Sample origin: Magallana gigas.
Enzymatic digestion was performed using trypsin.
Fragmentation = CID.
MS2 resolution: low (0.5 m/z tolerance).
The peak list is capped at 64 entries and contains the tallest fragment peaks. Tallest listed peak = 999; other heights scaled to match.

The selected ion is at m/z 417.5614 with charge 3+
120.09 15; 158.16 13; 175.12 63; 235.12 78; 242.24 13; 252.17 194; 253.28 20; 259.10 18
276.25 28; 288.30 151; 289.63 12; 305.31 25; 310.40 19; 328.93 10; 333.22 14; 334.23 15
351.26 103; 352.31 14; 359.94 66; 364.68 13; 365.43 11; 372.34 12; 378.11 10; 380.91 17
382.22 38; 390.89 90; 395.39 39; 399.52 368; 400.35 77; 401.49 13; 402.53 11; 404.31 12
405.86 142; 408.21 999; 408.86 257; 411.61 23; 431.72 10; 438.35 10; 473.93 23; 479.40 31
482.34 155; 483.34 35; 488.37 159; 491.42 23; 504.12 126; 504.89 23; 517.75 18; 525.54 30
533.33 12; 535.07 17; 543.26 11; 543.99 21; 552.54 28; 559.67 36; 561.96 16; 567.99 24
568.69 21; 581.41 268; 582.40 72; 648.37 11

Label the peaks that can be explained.
305.31: y3, 491.42: y5, 488.37: y9 2+, 276.25: b2, 473.93: b8 2+, 288.30: y8 3+ or y3-NH3

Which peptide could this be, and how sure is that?
FQLKDKADGTK - 95%

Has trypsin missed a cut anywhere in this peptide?
Missed after K4 and K6; count 2.